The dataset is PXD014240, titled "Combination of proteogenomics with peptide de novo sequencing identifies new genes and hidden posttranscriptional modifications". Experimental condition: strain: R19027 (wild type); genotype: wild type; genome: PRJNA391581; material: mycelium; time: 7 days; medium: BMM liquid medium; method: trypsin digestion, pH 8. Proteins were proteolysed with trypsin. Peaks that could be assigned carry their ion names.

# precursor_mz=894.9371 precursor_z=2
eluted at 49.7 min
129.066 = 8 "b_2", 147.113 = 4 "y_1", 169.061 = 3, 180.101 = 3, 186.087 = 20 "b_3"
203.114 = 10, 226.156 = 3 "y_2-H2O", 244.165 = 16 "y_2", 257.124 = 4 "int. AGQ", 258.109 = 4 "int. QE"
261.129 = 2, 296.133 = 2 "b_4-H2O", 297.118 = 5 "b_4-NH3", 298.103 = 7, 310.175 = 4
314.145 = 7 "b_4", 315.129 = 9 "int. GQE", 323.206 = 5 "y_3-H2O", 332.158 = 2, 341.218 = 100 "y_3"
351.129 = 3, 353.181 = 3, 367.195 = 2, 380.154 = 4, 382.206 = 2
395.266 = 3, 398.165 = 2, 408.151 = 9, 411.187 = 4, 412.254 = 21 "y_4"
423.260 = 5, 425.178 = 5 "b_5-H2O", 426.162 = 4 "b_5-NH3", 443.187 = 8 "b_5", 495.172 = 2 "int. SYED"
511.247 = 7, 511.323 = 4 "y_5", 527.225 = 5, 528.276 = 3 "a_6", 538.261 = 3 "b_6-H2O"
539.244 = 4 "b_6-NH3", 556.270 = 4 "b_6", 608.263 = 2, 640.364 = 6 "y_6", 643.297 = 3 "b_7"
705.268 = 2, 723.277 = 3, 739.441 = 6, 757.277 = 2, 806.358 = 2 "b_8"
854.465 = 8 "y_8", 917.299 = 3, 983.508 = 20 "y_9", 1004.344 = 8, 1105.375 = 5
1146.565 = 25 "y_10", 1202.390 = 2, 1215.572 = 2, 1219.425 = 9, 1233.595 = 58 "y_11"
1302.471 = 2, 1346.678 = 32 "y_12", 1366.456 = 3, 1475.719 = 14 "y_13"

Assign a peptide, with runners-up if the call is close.
- GAGQELSYEDVEVAPPK, probability 99%

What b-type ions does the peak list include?
b2, b3, b4, b5, b6, b7 and b8.

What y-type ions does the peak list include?
y1, y2, y3, y4, y5, y6, y8, y9, y10, y11, y12 and y13.

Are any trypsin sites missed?
No, none.